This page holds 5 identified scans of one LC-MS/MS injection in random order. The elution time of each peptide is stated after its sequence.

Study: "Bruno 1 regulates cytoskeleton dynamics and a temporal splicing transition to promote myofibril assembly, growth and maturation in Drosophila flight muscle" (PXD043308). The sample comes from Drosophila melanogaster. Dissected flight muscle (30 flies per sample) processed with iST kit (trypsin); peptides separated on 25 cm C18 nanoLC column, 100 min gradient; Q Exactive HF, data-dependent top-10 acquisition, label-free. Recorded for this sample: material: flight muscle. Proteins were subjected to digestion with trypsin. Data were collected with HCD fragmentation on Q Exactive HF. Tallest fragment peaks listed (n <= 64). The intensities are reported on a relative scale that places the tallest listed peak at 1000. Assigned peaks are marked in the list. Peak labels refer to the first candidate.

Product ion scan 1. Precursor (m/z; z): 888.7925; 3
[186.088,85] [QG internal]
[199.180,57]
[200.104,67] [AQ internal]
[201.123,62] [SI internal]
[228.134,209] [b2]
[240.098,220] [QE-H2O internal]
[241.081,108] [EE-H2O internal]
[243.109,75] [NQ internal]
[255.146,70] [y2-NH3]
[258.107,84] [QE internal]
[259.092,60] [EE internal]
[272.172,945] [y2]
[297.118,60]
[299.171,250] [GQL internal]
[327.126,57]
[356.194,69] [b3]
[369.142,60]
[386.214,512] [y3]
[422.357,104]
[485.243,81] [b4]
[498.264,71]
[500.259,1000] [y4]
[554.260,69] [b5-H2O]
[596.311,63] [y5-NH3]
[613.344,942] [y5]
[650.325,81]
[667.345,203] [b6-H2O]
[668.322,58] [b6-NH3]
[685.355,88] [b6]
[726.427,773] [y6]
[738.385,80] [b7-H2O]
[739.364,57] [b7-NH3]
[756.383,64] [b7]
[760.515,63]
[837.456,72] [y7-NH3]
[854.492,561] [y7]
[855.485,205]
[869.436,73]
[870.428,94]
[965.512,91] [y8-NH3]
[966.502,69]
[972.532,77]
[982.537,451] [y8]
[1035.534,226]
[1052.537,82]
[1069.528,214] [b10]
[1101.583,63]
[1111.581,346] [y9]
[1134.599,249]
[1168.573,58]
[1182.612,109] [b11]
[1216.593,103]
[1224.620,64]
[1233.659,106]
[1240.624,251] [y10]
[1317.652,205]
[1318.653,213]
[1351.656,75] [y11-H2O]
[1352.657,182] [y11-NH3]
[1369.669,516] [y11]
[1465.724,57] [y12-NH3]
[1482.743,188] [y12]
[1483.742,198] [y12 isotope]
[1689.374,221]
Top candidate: LNQESIAQGQLIEEQ(deam)QQLINNPR, 0.95
RT: 67.1 min

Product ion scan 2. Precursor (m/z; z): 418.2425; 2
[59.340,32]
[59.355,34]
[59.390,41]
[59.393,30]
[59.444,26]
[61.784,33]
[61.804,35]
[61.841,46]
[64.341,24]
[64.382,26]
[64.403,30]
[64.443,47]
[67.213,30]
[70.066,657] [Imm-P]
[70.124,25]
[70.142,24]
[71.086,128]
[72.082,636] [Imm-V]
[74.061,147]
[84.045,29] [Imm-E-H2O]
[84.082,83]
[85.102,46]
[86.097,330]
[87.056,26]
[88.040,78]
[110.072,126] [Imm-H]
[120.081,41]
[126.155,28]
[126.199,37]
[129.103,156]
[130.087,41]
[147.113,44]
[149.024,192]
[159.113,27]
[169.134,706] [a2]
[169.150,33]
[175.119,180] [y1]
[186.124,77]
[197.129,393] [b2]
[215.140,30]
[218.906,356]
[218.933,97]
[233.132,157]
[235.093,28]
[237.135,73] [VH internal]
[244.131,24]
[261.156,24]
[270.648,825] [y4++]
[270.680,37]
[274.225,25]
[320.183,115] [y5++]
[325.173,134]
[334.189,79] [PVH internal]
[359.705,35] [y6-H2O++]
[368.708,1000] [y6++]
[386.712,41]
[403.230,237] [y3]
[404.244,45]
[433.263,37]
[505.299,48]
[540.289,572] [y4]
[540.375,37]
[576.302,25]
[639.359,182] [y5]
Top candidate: VPVHVER, 0.95
RT: 24.3 min

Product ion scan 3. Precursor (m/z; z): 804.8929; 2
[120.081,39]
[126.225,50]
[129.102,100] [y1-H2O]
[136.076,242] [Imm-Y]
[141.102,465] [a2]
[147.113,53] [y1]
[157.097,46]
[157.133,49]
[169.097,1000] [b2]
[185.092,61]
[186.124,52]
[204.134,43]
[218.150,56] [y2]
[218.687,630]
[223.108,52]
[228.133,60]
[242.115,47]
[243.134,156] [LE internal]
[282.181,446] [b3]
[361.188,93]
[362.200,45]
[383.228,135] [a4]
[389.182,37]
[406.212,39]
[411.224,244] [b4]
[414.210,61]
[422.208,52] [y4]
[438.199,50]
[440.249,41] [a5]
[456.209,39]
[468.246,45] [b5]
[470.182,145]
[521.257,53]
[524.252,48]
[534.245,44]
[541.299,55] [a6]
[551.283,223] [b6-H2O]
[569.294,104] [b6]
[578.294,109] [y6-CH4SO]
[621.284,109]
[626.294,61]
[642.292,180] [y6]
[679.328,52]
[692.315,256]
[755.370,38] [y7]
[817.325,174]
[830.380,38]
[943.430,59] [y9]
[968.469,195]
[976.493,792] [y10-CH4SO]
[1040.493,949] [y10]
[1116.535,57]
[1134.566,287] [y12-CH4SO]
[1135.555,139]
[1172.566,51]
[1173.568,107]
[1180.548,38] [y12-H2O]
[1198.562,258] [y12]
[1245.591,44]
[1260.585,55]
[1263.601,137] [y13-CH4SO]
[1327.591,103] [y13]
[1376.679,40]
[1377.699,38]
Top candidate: PALEGTPGMIGYGM(ox)AK, 0.95 / PALEGTPGM(ox)IGYGMAK, 0.05
These differ only in where the modification sits.
RT: 52.4 min

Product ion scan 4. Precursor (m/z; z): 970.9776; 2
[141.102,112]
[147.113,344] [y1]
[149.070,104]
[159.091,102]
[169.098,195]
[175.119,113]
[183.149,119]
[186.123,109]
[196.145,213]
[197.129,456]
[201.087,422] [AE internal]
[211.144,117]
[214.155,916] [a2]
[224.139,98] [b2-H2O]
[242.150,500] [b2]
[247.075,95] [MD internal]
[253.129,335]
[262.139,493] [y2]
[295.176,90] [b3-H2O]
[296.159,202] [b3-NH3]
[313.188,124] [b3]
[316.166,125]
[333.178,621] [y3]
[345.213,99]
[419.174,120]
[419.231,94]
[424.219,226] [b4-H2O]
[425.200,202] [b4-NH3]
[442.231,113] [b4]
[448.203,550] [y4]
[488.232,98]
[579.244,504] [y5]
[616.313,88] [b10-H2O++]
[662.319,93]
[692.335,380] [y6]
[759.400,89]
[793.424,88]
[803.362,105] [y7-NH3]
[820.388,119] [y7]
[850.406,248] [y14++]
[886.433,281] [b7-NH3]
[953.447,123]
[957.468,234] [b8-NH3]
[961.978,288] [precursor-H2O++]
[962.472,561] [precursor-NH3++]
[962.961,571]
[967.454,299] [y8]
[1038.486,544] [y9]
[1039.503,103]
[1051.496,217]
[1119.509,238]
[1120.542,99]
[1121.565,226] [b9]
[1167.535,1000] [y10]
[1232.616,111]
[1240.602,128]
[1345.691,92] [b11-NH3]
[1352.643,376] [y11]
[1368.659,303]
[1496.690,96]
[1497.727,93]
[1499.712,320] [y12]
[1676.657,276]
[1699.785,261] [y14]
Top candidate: QIAEFK(cam)EAFQLMDADK, 0.90
RT: 65.8 min

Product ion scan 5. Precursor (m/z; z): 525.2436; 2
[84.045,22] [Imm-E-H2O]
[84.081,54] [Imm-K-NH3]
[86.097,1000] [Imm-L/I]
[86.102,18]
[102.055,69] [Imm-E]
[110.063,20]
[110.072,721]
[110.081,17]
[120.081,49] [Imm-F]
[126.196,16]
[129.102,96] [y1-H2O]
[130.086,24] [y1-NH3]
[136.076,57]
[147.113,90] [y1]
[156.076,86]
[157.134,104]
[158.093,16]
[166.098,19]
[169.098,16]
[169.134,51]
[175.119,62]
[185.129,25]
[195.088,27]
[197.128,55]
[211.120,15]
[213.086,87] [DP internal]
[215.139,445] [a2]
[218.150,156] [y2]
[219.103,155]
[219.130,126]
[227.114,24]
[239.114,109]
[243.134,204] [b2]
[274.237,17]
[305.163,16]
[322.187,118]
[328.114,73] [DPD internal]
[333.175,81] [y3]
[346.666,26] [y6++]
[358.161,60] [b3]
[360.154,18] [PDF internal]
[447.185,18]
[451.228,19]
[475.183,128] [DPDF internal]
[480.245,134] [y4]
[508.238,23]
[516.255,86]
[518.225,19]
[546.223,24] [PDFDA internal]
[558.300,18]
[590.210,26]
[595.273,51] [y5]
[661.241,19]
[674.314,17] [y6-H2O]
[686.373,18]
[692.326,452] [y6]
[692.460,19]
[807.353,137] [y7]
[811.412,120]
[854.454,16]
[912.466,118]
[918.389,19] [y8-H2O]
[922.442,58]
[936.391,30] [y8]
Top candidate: LEDPDFDAK, 0.99
RT: 42.3 min